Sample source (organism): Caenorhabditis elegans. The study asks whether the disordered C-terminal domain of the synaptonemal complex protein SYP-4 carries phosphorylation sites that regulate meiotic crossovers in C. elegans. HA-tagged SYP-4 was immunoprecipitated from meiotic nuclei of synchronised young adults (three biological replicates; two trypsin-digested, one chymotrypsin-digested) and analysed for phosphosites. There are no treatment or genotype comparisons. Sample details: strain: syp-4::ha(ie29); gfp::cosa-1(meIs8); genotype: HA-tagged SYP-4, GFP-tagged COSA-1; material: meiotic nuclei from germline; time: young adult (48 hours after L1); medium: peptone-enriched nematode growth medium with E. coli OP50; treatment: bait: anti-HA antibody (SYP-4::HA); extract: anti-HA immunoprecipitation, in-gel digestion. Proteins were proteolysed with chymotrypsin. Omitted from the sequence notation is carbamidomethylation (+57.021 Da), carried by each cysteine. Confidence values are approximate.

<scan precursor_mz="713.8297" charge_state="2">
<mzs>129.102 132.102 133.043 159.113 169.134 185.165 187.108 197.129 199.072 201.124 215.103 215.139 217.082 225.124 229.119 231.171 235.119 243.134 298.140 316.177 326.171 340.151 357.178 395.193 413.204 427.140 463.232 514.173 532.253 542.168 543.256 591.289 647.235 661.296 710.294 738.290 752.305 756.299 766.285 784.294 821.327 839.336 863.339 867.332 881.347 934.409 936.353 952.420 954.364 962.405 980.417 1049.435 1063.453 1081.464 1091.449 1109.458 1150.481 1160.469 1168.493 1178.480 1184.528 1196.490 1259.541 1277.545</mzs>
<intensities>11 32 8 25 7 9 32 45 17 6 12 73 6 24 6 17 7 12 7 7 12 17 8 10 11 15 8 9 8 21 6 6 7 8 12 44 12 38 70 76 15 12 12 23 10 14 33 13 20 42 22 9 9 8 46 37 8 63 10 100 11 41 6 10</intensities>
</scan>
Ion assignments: b10-18 = 1178.480; b6 = 784.294; a2 = 215.139; b6-18 = 766.285; b9-18 = 1091.449; internal PV = 197.129; b8-18 = 962.405; b10 = 1196.490; a6 = 756.299; b9 = 1109.458; y1 = 132.102; internal SV = 187.108; internal SV-28 = 159.113; b2-18 = 225.124; b8 = 980.417; internal DCEH = 542.168; y2 = 231.171; internal ES-18 = 199.072; b3-18 = 340.151; internal CEH = 427.140; a8 = 952.420; b2 = 243.134; internal PVE = 326.171; b7-18 = 863.339; y10 = 1184.528; internal PVES = 413.204; b7 = 881.347; b11-18 = 1277.545; a10 = 1168.493; internal EHPV = 463.232; a9 = 1081.464; Imm-C(cam) = 133.043; internal PV-28 = 169.134; b5 = 647.235; internal HP = 235.119; internal LD = 229.119; internal ES = 217.082; internal LD-28 = 201.124
Top hit: ELDCEHPVESVL, 99%
Modified residues: only the fixed ones; Chemical formula: C60H95N15O23S; Precursor mass error: +0.2 ppm; Explained intensity: 71%; Backbone bonds with an ion: 8 of 11; Protein match: U3 small nucleolar RNA-associated protein 15 homolog (CELE_Y23H5B.5, Q9N477); Protein positions: 215-226